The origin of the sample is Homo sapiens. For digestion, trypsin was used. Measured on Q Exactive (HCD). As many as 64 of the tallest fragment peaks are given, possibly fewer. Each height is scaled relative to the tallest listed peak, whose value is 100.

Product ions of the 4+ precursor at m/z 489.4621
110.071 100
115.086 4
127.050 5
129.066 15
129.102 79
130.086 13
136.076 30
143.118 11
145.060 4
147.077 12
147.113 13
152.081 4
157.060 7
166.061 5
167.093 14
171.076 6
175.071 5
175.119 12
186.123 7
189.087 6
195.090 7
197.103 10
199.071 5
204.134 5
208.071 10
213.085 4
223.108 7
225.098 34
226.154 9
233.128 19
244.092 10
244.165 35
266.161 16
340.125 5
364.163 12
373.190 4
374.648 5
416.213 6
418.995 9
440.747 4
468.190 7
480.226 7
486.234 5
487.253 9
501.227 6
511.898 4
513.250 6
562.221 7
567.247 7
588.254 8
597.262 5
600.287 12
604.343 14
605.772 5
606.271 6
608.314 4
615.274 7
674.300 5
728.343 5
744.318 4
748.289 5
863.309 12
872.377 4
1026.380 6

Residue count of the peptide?
17 residues in total.

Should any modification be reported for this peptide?
Yes. Modification(s): deamidation on N11, carbamidomethylation on C12 and carbamidomethylation on C15.

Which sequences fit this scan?
SHDGAVHKPYN(deam)C(cam)SHC(cam)GK
Estimated probability: 99%

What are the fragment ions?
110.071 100 imm H
115.086 4 unassigned
127.050 5 unassigned
129.066 15 unassigned
129.102 79 y1-H2O
130.086 13 y1-NH3
136.076 30 imm Y
143.118 11 unassigned
145.060 4 unassigned
147.077 12 unassigned
147.113 13 y1
152.081 4 unassigned
157.060 7 unassigned
166.061 5 unassigned
167.093 14 unassigned
171.076 6 unassigned
175.071 5 unassigned
175.119 12 unassigned
186.123 7 y2-H2O
189.087 6 unassigned
195.090 7 unassigned
197.103 10 a2
199.071 5 unassigned
204.134 5 y2
208.071 10 unassigned
213.085 4 unassigned
223.108 7 unassigned
225.098 34 b2
226.154 9 unassigned
233.128 19 unassigned
244.092 10 int(DGA)
244.165 35 unassigned
266.161 16 unassigned
340.125 5 b3
364.163 12 y3
373.190 4 unassigned
374.648 5 y6++
416.213 6 unassigned
418.995 9 unassigned
440.747 4 unassigned
468.190 7 b5
480.226 7 unassigned
486.234 5 unassigned
487.253 9 unassigned
501.227 6 y4
511.898 4 unassigned
513.250 6 unassigned
562.221 7 y9++
567.247 7 b6
588.254 8 y5
597.262 5 unassigned
600.287 12 unassigned
604.343 14 unassigned
605.772 5 unassigned
606.271 6 unassigned
608.314 4 unassigned
615.274 7 unassigned
674.300 5 unassigned
728.343 5 unassigned
744.318 4 y12++
748.289 5 y6
863.309 12 y7
872.377 4 unassigned
1026.380 6 y8

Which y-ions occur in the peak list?
y1, y2, y3, y4, y5, y6, y7, y8, y9 and y12.